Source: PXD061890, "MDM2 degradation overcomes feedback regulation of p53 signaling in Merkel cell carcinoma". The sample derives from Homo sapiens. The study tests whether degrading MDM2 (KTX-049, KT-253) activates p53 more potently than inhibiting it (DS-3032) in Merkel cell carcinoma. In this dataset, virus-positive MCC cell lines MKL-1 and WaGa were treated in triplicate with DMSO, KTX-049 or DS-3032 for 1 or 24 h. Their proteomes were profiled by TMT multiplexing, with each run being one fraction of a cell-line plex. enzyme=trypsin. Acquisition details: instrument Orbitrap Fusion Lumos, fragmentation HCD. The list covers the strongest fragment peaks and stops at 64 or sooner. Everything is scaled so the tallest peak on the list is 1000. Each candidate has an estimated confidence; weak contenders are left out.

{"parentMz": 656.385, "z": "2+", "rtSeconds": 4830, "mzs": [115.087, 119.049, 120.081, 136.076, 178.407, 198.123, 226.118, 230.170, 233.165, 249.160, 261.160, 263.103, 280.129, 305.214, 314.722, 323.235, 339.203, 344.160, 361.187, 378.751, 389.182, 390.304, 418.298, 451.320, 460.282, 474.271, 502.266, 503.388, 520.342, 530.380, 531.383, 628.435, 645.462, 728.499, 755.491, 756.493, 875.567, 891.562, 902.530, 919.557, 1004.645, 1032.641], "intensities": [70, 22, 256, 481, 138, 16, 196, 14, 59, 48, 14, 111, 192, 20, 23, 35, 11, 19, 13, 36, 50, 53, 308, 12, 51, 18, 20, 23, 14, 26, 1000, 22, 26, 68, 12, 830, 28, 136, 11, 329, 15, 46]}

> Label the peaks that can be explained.
y2 +FN 280.129 | b1 +[+304.2071]-I 418.298 | b2 +L 531.383 | b3 +P 628.435 | b4 +Q 756.493 | b5 +Y 919.557 | b6 +I 1032.641 | y2-NH3 263.103 | b5-NH3 902.530 | a1 390.304 | a2 503.388 | a4 728.499 | a5 891.562 | a6 1004.645 | int(PQ-CO) 198.123 | int(PQ) 226.118 | int(IF-CO) 233.165 | int(IF) 261.160 | int(LPQ) 339.203 | int(PQY) 389.182 | int(LPQY) 502.266 | F immonium 120.081 | Y immonium 136.076 | tag ion 305.214

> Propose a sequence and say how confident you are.
[+304.2071]-ILPQYIFN
ID confidence: near certain, 99%
Next best: nothing close

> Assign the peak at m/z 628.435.
Peak m/z 628.435 -> b3: the first 3 residues (ILP), charge 1+.

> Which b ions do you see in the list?
b1, b2, b3, b4, b5 and b6.

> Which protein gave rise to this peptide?
Eukaryotic translation initiation factor 5B (EIF5B, O60841), residues 1096 to 1103.